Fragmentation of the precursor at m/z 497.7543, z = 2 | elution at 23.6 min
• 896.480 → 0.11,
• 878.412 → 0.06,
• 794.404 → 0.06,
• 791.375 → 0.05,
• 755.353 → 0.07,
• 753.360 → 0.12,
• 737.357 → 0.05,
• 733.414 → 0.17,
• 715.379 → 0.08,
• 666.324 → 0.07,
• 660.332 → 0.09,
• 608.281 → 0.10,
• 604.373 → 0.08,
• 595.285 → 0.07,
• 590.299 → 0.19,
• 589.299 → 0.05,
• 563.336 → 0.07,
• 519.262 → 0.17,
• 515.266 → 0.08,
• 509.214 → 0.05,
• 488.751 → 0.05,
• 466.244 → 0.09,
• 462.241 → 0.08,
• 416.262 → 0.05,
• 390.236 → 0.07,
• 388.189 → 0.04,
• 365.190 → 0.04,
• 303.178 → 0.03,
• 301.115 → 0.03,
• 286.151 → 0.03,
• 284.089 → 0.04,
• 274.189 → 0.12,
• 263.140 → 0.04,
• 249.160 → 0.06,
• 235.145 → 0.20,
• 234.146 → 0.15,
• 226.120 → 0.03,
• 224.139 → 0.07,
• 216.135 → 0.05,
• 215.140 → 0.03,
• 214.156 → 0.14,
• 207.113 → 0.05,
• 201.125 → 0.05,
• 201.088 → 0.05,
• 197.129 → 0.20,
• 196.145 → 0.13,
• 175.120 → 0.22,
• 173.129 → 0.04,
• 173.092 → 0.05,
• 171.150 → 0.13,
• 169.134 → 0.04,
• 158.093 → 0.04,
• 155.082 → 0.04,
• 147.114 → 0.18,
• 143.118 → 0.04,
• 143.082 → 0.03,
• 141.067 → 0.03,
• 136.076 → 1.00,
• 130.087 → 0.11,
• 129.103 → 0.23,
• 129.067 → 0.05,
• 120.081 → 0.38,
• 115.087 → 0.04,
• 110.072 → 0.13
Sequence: QLYAGPMSK 99%
Stretches of unproven order: Q1-L2
Matched peaks: y1 = 147.11 | y2 = 234.15 | y3 = 365.19 | y4 = 462.24 | y5 = 519.26 | y6 = 590.30 | y7 = 753.36 | y1-H2O = 129.10 | y1-NH3 = 130.09 | y2-H2O = 216.14 | b2-H2O = 224.14 | b3-NH3 = 388.19 | b5-H2O = 515.27 | a2 = 214.16 | precursor-H2O^2 = 488.75 | int AGP = 226.12 | Y immonium = 136.08

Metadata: Peptides were generated by digestion with trypsin. The experiment used HCD for fragmentation.